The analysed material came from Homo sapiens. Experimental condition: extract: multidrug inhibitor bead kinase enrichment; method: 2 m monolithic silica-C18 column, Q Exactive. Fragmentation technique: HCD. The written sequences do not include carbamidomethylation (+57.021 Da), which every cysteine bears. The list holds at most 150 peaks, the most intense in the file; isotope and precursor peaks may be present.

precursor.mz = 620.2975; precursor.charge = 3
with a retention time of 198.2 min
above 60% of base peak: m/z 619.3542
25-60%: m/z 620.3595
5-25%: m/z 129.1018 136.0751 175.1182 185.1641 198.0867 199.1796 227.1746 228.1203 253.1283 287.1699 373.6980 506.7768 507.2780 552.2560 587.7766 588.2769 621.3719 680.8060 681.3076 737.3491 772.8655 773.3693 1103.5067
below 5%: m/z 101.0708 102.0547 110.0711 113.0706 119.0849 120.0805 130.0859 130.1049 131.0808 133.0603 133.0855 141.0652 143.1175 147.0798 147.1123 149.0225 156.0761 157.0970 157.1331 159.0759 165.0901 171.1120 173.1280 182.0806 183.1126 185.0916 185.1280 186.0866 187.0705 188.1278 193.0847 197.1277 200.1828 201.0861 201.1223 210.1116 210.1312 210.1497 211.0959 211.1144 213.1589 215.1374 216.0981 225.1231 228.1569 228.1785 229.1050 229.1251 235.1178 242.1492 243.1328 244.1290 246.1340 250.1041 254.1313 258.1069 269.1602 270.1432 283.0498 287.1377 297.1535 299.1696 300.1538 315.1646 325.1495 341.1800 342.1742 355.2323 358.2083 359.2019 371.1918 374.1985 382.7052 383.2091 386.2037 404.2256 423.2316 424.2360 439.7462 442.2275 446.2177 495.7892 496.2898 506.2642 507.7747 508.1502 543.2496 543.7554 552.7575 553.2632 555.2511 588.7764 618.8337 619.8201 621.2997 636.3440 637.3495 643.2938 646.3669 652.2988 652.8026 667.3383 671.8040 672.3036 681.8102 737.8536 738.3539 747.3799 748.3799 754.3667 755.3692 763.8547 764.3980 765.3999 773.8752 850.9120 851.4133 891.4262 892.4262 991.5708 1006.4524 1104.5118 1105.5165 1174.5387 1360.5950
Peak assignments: 175.1182: y1, 667.3383: y5, 754.3667: y6, 891.4262: y7, 446.2177: y7^2, 1006.4524: y8, 1103.5067: y9, 552.2560: y9^2, 1174.5387: y10, 587.7766: y10^2, 652.2988: y11^2, 1360.5950: y12, 680.8060: y12^2, 737.3491: y13^2, 772.8655: y14^2, 850.9120: y16^2, 159.0759: b2, 216.0981: b3, 315.1646: b4, 386.2037: b5, 358.2083: y3-NH3, 244.1290: y4-NH3^2, 543.2496: y9-H2O^2, 643.2938: y11-H2O^2, 671.8040: y12-H2O^2, 763.8547: y14-H2O^2, 141.0652: b2-H2O, 198.0867: b3-H2O, 297.1535: b4-H2O, 131.0808: a2, 287.1699: a4, 242.1492: internal-ALG, 258.1069: internal-GEA, 300.1538: internal-LGE, 371.1918: internal-ALGE, 102.0547: immonium E, 110.0711: immonium H, 136.0751: immonium Y, 543.7554: y9-H2O^2 13C, 552.7575: y9^2 13C, 553.2632: y9^2 13C2, 588.2769: y10^2 13C, 588.7764: y10^2 13C2, 652.8026: y11^2 13C, 672.3036: y12-H2O^2 13C, 681.3076: y12^2 13C, 681.8102: y12^2 13C2, 737.8536: y13^2 13C, 738.3539: y13^2 13C2, 755.3692: y6 13C, 773.3693: y14^2 13C, 773.8752: y14^2 13C2, 851.4133: y16^2 13C, 892.4262: y7 13C, 1104.5118: y9 13C, 1105.5165: y9 13C2
Best candidate: ASGVALGEAPDHSYESLR, probability 90%
Formula: C79H123N23O29
Error: -8.1 ppm
Matched intensity: 35%
Protein: Delta(3,5)-Delta(2,4)-dienoyl-CoA isomerase, mitochondrial (ECH1, Q13011)
Measured neutral mass: 1857.871 Da
Order taken from the database: A1-S2, Y14-L17